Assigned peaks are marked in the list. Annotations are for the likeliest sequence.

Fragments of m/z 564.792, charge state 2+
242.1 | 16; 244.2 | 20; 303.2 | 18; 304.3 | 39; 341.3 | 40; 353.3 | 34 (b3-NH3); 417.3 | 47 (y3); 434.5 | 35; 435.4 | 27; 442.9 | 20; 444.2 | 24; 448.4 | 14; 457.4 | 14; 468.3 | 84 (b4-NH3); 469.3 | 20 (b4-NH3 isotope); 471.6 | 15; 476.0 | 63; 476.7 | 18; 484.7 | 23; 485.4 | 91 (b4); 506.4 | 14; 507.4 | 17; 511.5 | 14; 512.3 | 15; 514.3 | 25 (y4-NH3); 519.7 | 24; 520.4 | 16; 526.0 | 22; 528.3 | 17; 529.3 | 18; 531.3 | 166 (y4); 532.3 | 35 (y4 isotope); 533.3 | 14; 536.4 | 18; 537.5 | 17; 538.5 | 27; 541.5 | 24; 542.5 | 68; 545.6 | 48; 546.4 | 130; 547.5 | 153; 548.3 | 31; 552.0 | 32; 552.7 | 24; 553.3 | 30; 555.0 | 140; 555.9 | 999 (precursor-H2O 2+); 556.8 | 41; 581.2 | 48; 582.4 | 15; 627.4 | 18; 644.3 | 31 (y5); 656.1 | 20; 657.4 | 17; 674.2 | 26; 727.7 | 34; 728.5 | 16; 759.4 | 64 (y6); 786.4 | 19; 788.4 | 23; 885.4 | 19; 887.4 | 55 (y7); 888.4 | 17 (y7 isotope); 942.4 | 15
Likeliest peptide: QIQDLNNQR
Reliability: 0.99
Elemental formula: C45H77N17O17
Monoisotopic mass: 1127.5683 Da
Explained intensity: 51%
Cleavages seen: 5 of 8
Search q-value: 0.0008
From protein: Paramyosin (CGI_10025110, K1R1B3)
Residues: 286-294
Species: Magallana gigas
Residues the ladder does not order: Q1-I2, N7-R9

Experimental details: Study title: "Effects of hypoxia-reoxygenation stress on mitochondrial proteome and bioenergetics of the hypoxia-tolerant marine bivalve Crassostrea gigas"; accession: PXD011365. Sample species: Magallana gigas. The sample: material: gill mitochondria; extract: phosphoprotein-enriched mitochondrial proteins. Digestion of the proteins employed trypsin. Expect fragment mass errors of up to 0.5 m/z.